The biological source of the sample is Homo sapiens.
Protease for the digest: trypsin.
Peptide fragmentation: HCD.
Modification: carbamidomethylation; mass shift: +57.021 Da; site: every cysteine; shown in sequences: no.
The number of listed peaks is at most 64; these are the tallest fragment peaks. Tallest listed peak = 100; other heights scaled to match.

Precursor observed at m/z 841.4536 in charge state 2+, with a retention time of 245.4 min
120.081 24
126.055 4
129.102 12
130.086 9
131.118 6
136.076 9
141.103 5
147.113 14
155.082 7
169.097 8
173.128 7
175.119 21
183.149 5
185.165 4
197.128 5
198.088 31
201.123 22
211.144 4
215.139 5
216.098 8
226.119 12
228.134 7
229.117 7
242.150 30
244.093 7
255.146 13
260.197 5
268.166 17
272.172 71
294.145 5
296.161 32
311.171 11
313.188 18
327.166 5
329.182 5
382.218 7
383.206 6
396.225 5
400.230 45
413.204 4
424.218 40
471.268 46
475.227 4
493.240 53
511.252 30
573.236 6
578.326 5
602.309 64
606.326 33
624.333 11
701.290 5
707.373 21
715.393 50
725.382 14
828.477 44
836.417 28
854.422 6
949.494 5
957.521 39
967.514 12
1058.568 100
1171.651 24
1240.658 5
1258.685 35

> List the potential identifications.
[Gln->pyro-Glu]-QALQSLTELLMAQPR (99%)

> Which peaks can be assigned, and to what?
y9 = 1058.568; y2 = 272.172; y5 = 602.309; b5-H2O = 493.240; y6 = 715.393; y4 = 471.268; y3 = 400.230; y7 = 828.477; b4 = 424.218; y8 = 957.521; y11 = 1258.685; b6-H2O = 606.326; b3 = 296.161; QS-H2O internal = 198.088; b5 = 511.252; LQ internal = 242.150; b8-H2O = 836.417; y10 = 1171.651; SL internal = 201.123; b7-H2O = 707.373; y1 = 175.119; ALQ internal = 313.188; a3 = 268.166; b7 = 725.382; y2-NH3 = 255.146; QP internal = 226.119; b9 = 967.514; b6 = 624.333; LQS-H2O internal = 311.171; QS internal = 216.098; SL-CO internal = 173.128; y3-H2O = 382.218; a2 = 155.082; b8 = 854.422; y3-NH3 = 383.206; b9-H2O = 949.494; LQS internal = 329.182; LT internal = 215.139; a4 = 396.225; LT-H2O internal = 197.128

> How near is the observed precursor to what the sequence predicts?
+3.4 ppm, based on a calculated m/z of 841.4507.